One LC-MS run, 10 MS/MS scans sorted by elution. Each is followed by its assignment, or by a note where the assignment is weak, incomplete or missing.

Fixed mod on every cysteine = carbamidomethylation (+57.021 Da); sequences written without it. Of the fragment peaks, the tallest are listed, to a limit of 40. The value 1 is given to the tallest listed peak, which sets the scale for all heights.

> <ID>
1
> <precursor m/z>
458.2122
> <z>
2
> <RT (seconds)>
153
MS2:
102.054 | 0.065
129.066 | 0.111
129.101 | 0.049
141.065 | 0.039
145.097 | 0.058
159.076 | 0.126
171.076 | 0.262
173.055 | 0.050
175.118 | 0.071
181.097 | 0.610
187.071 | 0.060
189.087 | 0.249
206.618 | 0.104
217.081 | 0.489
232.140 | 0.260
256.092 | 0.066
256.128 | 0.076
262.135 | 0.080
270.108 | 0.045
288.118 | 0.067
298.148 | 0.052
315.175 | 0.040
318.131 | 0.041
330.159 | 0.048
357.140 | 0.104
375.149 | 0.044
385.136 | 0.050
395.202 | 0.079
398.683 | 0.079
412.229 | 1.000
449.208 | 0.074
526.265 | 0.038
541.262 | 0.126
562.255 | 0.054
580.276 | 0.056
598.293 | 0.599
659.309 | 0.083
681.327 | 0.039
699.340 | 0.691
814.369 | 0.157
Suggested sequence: unidentified

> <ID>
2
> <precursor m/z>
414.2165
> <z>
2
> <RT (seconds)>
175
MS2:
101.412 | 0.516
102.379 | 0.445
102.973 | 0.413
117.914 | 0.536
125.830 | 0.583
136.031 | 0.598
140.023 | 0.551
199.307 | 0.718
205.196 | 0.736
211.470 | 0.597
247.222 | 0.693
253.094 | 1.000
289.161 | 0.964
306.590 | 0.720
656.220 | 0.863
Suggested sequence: none found

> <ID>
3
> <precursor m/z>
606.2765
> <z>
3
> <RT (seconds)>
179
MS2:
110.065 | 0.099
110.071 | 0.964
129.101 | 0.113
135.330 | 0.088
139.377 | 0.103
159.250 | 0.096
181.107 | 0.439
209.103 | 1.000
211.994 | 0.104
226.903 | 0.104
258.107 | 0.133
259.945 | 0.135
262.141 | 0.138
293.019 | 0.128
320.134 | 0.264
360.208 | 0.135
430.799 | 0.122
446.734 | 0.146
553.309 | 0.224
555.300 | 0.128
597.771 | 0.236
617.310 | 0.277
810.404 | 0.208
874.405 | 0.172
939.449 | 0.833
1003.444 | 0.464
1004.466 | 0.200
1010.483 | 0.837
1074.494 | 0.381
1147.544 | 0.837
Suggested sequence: not identified

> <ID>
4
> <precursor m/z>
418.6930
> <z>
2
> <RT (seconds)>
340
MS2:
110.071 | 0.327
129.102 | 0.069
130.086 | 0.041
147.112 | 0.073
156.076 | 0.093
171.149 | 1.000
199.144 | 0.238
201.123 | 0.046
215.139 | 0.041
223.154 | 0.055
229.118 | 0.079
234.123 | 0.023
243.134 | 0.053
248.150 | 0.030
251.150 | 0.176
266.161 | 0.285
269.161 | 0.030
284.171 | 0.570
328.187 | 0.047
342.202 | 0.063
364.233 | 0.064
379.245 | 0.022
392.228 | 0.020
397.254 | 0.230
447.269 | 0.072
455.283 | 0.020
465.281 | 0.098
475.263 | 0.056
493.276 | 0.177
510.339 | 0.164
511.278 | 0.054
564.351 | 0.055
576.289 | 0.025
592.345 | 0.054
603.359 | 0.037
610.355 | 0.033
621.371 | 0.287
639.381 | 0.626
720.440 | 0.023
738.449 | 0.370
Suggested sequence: no reliable match

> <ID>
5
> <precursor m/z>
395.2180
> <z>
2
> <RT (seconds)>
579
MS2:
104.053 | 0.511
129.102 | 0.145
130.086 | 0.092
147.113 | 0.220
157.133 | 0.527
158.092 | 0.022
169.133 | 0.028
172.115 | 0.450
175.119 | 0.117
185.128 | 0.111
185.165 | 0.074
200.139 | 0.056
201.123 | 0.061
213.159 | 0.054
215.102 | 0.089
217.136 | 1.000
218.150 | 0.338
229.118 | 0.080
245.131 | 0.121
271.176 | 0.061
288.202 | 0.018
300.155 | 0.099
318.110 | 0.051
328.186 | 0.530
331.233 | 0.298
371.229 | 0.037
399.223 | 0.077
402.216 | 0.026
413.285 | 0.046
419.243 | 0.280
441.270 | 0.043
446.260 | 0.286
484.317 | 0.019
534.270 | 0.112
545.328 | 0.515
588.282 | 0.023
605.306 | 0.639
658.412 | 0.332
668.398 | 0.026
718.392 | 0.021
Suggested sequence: AIADMLR (confidence 95%)
Modified residues: none
Error: -0.0 ppm
Intensity explained: 34%
Bonds covered: 6 of 6
Fragment matches:
mz,ion
175.119,y1
288.202,y2
419.243,y3
534.270,y4
605.306,y5
718.392,y6
185.128,b2
158.092,y1-NH3
271.176,y2-NH3
402.216,y3-NH3
588.282,y5-NH3
157.133,a2
300.155,IAD internal
318.110,ADM internal
104.053,imm M

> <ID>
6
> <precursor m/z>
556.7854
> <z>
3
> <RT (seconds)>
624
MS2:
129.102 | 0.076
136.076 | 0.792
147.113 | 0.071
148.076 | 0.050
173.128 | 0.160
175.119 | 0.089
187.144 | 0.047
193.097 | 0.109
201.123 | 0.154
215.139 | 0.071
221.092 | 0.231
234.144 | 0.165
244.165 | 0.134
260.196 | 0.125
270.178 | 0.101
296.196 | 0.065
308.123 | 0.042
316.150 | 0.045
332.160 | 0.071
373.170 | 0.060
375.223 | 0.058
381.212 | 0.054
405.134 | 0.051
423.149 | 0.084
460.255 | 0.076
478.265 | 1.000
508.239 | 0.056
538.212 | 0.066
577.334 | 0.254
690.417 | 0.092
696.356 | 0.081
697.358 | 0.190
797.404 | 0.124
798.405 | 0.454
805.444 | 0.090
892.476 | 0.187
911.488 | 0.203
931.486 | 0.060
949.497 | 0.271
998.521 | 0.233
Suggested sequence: not identified

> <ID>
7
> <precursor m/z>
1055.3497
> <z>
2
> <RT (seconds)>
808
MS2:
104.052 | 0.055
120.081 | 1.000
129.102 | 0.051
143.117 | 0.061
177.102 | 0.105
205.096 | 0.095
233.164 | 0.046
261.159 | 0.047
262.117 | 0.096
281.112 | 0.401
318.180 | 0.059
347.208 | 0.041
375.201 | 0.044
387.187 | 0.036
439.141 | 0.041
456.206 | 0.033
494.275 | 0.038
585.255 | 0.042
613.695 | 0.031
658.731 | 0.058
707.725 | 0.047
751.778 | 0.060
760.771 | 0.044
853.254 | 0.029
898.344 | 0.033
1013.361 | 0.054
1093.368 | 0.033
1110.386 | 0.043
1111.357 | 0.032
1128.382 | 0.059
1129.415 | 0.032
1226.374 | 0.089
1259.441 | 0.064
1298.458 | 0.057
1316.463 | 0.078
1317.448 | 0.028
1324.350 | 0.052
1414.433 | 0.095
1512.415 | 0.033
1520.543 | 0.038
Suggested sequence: none found

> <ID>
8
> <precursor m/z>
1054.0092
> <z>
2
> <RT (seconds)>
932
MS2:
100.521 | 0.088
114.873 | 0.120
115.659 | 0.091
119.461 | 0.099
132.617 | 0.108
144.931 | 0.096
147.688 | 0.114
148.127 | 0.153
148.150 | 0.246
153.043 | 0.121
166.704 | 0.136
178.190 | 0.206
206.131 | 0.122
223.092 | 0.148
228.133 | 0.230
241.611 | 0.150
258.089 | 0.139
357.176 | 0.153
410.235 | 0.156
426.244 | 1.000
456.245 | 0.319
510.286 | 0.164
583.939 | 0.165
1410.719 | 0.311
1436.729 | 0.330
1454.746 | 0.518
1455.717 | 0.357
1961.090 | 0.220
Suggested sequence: no peptide assigned

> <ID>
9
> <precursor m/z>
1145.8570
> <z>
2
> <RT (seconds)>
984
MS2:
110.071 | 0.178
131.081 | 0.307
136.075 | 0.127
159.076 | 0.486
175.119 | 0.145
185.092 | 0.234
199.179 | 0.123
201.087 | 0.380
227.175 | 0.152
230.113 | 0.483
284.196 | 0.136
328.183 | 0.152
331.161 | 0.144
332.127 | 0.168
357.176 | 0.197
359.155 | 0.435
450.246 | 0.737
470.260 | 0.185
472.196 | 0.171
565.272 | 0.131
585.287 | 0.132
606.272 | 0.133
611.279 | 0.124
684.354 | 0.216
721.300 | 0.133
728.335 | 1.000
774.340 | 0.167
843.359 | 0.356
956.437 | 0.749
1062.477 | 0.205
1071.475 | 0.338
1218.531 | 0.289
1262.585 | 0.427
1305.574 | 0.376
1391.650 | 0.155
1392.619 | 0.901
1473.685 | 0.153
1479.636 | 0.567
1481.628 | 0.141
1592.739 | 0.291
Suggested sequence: no peptide assigned

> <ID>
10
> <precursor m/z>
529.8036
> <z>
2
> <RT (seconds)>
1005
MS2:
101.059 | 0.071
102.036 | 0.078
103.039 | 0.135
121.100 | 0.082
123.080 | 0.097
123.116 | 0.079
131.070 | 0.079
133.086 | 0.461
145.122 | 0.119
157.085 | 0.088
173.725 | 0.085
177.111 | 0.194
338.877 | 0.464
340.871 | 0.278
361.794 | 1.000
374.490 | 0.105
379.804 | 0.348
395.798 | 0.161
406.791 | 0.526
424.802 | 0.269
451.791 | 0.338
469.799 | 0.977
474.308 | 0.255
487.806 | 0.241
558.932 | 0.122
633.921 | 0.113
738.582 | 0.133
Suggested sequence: no confident match

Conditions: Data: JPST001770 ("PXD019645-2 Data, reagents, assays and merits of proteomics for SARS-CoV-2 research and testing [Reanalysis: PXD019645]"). Cell line proteomes, deep-scale with peptide fractionation; LC-MS/MS on an Orbitrap Fusion Lumos; reanalysed with MaxQuant. The proteins had been digested by trypsin. These spectra were measured on Orbitrap Fusion Lumos.